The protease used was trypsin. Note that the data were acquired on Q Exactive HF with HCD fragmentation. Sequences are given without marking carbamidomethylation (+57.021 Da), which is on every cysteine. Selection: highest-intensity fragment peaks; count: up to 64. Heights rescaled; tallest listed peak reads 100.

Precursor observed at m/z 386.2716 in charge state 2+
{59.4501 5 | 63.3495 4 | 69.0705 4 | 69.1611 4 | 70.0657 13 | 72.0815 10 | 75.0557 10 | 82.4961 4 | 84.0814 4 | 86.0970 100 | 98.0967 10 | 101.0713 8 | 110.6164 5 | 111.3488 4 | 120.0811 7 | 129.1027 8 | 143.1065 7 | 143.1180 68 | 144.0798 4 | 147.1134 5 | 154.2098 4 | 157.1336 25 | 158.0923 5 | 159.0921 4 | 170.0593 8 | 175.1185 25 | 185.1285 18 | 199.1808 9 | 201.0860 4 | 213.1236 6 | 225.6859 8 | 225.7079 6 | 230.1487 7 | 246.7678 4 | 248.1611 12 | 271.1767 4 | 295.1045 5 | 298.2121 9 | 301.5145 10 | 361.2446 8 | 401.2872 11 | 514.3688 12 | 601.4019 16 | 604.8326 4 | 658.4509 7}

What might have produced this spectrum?
IALLLTK
Reliability: confident

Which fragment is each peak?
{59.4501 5 none | 63.3495 4 none | 69.0705 4 none | 69.1611 4 none | 70.0657 13 none | 72.0815 10 none | 75.0557 10 none | 82.4961 4 none | 84.0814 4 immonium K-17 | 86.0970 100 immonium L/I | 98.0967 10 none | 101.0713 8 none | 110.6164 5 none | 111.3488 4 none | 120.0811 7 none | 129.1027 8 y1-18 | 143.1065 7 none | 143.1180 68 none | 144.0798 4 none | 147.1134 5 y1 | 154.2098 4 none | 157.1336 25 a2 | 158.0923 5 none | 159.0921 4 none | 170.0593 8 none | 175.1185 25 none | 185.1285 18 b2 | 199.1808 9 none | 201.0860 4 none | 213.1236 6 none | 225.6859 8 none | 225.7079 6 none | 230.1487 7 y2-18 | 246.7678 4 none | 248.1611 12 y2 | 271.1767 4 none | 295.1045 5 none | 298.2121 9 b3 | 301.5145 10 none | 361.2446 8 y3 | 401.2872 11 none | 514.3688 12 none | 601.4019 16 none | 604.8326 4 none | 658.4509 7 y6}

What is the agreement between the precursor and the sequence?
The error is +2.7 ppm relative to the theoretical m/z of 386.2706.

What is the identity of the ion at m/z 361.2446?
m/z 361.2446 is due to y3, that is, the last 3 residues (LTK), charge 1+.

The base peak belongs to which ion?
m/z 86.0970 is due to immonium L/I, that is, the immonium ion of leucine or isoleucine.

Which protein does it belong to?
Lipoprotein LpqB (lpqB, A0ABY6I5Z9), residues 484 to 490.